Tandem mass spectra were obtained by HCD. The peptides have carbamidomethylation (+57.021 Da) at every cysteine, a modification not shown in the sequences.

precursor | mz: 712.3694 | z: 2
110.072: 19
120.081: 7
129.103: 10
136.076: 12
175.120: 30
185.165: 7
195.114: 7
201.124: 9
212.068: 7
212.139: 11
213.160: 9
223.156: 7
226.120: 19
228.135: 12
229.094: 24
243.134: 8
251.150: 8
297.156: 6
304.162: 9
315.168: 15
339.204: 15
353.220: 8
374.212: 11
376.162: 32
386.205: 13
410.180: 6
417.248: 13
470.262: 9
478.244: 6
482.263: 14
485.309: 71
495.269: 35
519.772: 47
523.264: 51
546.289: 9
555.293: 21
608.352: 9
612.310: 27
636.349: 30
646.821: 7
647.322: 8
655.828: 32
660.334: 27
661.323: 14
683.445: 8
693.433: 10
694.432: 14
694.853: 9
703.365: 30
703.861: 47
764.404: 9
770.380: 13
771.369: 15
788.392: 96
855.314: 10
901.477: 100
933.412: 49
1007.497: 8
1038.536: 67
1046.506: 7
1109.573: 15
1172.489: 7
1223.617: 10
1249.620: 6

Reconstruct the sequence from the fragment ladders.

At charge 2+, a precursor m/z of 712.3694 gives a neutral mass of 1422.724 Da.

With water plus a proton (19.018) as the starting point, the y ladder from the C-terminus reads:
y1 175.120: +156.102 = R
y2 304.162: +129.042 = E
y3 417.248: +113.086 = L/I
y4 546.289: +129.041 = E
y5 660.334: +114.045 = N
y6 788.392: +128.058 = Q
y7 901.477: +113.085 = L/I
y8 1038.536: +137.059 = H
y9 1109.573: +71.037 = A
y10 1223.617: +114.044 = N
From the last y ion up to MH+: 200.11 = perhaps L/I + S, or T + V (order unknown)

b series, read from the N-terminus, beginning at a proton (1.007):
b2 201.124: +200.117 = perhaps L/I + S, or T + V (order unknown)
b3 315.168: +114.044 = N
b4 386.205: +71.037 = A
b5 523.264: +137.059 = H
b6 636.349: +113.085 = L/I
b7 764.404: +128.055 = Q
b9 1007.497: +243.093 = perhaps D + Q, or E + N, or G + W (order unknown)
b11 1249.620: +242.123 = perhaps E + L/I, or K + N (order unknown)
From the end of the b ladder to the whole peptide (MH+, less water): 156.10 = R

Together the steps give [200.117]NAHLQNELER, with each open stretch written as its mass. L is written for L/I.

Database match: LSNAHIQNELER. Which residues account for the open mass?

200.117: LS, 200.116 by calculation
Calculated mass 1422.722 Da; observed 1422.724 Da.

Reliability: confident, 99%
Labelled peaks: 110.072 [H immonium], 175.120 [y1], 201.124 [b2], 223.156 [internal HI-CO], 243.134 [internal EL], 251.150 [internal HI], 297.156 [b3-H2O], 304.162 [y2], 315.168 [b3], 386.205 [b4], 410.180 [internal SNAH], 417.248 [y3], 495.269 [a5], 519.772 [y8^2+], 523.264 [b5], 546.289 [y4], 555.293 [y9^2+], 608.352 [a6], 612.310 [y10^2+], 636.349 [b6], 646.821 [y11-H2O^2+], 647.322 [y11-H2O^2+ isotope], 655.828 [y11^2+], 660.334 [y5], 703.365 [precursor-H2O^2+], 703.861 [precursor-NH3^2+], 764.404 [b7], 770.380 [y6-H2O], 771.369 [y6-NH3], 788.392 [y6], 901.477 [y7], 1007.497 [b9], 1038.536 [y8], 1109.573 [y9], 1223.617 [y10], 1249.620 [b11]